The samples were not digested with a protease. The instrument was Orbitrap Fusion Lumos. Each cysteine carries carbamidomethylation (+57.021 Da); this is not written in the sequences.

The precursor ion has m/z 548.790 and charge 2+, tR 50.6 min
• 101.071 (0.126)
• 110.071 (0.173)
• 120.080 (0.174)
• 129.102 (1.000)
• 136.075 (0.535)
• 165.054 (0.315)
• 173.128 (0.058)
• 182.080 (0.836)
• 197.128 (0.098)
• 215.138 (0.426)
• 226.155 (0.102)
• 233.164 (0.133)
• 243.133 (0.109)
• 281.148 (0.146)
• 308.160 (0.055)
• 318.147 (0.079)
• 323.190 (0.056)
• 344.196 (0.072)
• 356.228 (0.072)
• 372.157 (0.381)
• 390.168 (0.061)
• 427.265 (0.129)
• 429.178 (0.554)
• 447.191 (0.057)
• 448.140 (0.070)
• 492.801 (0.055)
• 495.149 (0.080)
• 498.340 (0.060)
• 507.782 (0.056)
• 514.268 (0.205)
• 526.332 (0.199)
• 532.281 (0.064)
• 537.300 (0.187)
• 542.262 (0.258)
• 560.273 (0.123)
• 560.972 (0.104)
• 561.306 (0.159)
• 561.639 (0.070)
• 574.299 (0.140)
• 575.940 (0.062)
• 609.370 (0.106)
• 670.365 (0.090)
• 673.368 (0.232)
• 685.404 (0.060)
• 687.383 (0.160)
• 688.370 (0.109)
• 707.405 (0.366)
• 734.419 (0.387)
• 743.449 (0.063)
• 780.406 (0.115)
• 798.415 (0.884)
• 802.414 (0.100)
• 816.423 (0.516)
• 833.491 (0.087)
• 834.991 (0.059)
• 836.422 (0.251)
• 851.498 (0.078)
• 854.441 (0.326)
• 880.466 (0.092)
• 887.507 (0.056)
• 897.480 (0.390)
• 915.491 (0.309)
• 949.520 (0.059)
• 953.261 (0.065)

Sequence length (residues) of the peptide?
The peptide has 9 residues.

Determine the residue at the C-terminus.
Tyrosine, i.e. Y.

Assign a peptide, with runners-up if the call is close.
* ELM(ox)GLKQVY (0.99)

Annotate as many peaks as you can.
182.080 y1 | 281.148 y2 | 537.300 y4 | 707.405 y6 | 854.441 y7 | 243.133 b2 | 390.168 b3 | 447.191 b4 | 560.273 b5 | 688.370 b6 | 816.423 b7 | 915.491 b8 | 372.157 b3-H2O | 429.178 b4-H2O | 542.262 b5-H2O | 798.415 b7-H2O | 851.498 b8-CH4SO | 897.480 b8-H2O | 215.138 a2 | 532.281 a5 | 318.147 int LM(ox)G | 356.228 int KQV | 427.265 int GLKQ | 101.071 imm. Q | 136.075 imm. Y

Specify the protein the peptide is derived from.
Nurim (NRM, Q8IXM6, Homo sapiens), residues 163 to 171.

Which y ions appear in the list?
y1, y2, y4, y6 and y7.

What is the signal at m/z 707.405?
The signal at m/z 707.405 is annotated y6: the last 6 residues (GLKQVY), charge 1+.

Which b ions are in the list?
b2, b3, b4, b5, b6, b7 and b8.